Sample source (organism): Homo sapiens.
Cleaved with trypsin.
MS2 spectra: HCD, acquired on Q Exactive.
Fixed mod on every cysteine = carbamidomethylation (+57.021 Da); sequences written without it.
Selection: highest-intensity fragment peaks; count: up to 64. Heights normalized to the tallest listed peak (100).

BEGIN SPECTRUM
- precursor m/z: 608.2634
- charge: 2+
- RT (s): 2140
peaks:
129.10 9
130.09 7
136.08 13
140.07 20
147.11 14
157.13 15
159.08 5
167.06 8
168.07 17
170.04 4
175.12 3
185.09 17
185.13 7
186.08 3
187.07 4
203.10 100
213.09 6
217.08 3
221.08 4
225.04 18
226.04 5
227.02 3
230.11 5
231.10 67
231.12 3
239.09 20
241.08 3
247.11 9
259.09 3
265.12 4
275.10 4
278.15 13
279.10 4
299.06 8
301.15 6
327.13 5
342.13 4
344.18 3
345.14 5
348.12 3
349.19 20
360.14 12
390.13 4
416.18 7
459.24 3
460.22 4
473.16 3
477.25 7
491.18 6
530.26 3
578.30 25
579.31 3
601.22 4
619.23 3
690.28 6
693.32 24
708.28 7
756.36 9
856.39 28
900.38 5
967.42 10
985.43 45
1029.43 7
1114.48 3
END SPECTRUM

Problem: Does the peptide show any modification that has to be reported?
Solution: No, nothing to report.

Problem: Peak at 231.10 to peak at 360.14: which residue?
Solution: The step is 129.04; glutamate (E) has residue mass 129.04 and matches it.

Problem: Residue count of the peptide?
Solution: Residue count: 10.

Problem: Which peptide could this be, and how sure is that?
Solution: TEEYDTQAMK
Probability: 99%

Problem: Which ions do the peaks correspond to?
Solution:
129.10  y1-H2O
130.09  y1-NH3
136.08  imm Y
147.11  y1
203.10  a2
213.09  b2-H2O
217.08  int. DT
230.11  int. TQ
231.10  b2
241.08  int. EE-H2O
259.09  int. EE
278.15  y2
279.10  int. YD
301.15  int. TQA
327.13  int. DTQ-H2O
342.13  b3-H2O
345.14  int. DTQ
349.19  y3
360.14  b3
416.18  int. DTQA
459.24  y4-H2O
460.22  y4-NH3
477.25  y4
578.30  y5
693.32  y6
856.39  y7
967.42  y8-H2O
985.43  y8
1114.48  y9

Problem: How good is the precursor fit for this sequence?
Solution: The calculated m/z is 608.2635, so the error is -0.2 ppm.

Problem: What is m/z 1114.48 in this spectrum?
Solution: The peak at m/z 1114.48 belongs to y9, i.e. the last 9 residues (EEYDTQAMK), charge 1+.